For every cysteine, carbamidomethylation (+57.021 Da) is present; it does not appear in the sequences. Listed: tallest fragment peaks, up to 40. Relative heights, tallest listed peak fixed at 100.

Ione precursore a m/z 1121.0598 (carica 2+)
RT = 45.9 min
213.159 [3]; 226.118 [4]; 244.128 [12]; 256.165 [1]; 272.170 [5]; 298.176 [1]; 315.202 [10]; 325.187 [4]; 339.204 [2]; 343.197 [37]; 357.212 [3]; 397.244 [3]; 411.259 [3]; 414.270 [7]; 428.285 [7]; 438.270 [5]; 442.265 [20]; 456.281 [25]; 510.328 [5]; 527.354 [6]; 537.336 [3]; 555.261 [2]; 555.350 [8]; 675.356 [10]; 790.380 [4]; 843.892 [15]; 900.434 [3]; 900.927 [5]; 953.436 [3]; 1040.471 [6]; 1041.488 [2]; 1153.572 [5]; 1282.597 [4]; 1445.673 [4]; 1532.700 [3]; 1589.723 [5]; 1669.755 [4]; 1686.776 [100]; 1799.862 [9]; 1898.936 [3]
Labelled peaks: 272.170: y2 | 675.356: y5 | 790.380: y6 | 953.436: y7 | 1040.471: y8 | 1153.572: y9 | 1282.597: y10 | 1445.673: y11 | 1532.700: y12 | 1589.723: y13 | 1686.776: y14 | 843.892: y14^2 | 1799.862: y15 | 900.434: y15^2 | 1898.936: y16 | 244.128: b3 | 343.197: b4 | 442.265: b5 | 555.350: b6 | 1669.755: y14-NH3 | 226.118: b3-H2O | 325.187: b4-H2O | 537.336: b6-H2O | 315.202: a4 | 414.270: a5 | 527.354: a6 | 213.159: VI internal | 256.165: GVV internal
Candidate: VSGVVIPGSYELSYDQFQPR (0.99)
Theoretical neutral mass: 2240.1113 Da
Backbone bonds with an ion: 14 of 19
Measured neutral mass: 2240.105 Da

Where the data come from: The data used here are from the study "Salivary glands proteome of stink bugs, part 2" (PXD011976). Taxonomy: Nezara viridula. Salivary gland proteomes of two phytophagous stink bugs, the invasive brown marmorated stink bug and the native southern green stink bug, were characterised by LC-MS/MS to compare salivary protein functions relevant to plant-insect interactions. This part of the dataset holds the southern green stink bug sample. Salivary glands from four mature females dissected, crushed and sonicated in extraction buffer; reduced, alkylated, cleaned up with a 2D Clean-Up Kit, digested in solution with trypsin; LC-MS/MS on Q Exactive Plus, positive ion mode. Sample conditions: material: salivary glands; sex and stage: mature female; extract: soluble protein extract, trypsin digest. Digestion of the proteins employed trypsin. Note that the instrument was Q Exactive Plus.